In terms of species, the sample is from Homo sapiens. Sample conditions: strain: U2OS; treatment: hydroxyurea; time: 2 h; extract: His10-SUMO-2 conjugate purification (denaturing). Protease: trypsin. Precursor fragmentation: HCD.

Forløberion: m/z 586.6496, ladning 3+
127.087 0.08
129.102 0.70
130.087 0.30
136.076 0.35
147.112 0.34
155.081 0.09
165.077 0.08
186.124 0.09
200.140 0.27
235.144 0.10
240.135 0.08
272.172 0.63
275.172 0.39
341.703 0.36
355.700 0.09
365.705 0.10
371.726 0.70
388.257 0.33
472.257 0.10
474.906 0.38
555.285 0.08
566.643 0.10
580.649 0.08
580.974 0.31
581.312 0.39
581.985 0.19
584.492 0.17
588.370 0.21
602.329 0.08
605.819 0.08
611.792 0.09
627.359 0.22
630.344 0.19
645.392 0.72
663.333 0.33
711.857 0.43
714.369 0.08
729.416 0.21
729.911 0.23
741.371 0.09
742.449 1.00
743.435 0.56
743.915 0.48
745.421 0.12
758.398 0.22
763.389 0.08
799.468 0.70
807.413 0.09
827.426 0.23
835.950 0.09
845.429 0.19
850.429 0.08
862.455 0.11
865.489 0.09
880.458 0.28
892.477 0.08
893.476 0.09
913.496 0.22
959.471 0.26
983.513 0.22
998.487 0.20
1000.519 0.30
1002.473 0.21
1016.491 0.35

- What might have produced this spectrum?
  (+43.01)-GKRELMSNGPGSIIGAK
Conf.: confident, 98%
Competing matches: none close

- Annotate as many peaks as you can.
    147.112 y1
  275.172 y3
  388.257 y4
  588.370 y6
  645.392 y7
  742.449 y8
  371.726 y8++
  799.468 y9
  627.359 b5
  758.398 b6
  845.429 b7
  959.471 b8
  1016.491 b9
  129.102 y1-H2O
  130.087 y1-NH3
  200.140 y2-H2O
  983.513 y11-NH3
  741.371 b6-NH3
  827.426 b7-H2O
  998.487 b9-H2O
  580.649 parent-H2O+++
  580.974 parent-NH3+++
  127.087 internal GP-CO
  155.081 internal GP
  581.312 parent-NH3+++ isotope